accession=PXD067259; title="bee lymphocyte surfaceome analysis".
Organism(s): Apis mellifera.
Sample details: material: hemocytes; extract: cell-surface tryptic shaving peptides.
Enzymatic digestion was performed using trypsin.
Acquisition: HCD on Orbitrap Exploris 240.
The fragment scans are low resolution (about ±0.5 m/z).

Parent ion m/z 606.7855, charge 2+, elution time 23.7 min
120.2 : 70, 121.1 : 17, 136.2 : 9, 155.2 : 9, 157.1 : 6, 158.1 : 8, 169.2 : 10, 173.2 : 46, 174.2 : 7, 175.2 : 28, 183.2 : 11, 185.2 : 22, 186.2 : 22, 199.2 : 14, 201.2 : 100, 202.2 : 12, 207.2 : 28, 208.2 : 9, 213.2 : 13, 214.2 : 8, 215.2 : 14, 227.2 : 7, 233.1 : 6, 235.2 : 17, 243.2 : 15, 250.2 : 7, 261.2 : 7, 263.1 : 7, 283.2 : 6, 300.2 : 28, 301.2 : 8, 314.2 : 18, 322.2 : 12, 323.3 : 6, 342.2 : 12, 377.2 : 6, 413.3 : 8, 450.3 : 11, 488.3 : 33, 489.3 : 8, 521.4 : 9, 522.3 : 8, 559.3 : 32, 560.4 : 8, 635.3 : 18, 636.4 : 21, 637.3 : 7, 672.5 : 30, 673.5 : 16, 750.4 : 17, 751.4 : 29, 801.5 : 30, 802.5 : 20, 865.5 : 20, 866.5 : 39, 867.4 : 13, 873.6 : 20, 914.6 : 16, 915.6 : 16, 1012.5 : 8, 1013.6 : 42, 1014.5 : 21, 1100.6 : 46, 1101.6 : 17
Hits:
* ISFDDNAQFR (secure)
Modifications: none | Share of listed intensity explained: 31% | Organism: Apis mellifera | Neutral mass: 1211.556 Da
Annotation:
m/z 175.2: y1
m/z 322.2: y2
m/z 450.3: y3
m/z 521.4: y4
m/z 635.3: y5
m/z 750.4: y6
m/z 865.5: y7
m/z 1012.5: y8
m/z 201.2: b2
m/z 157.1: y1-H2O
m/z 158.1: y1-NH3
m/z 183.2: b2-H2O
m/z 173.2: a2
m/z 120.2: imm F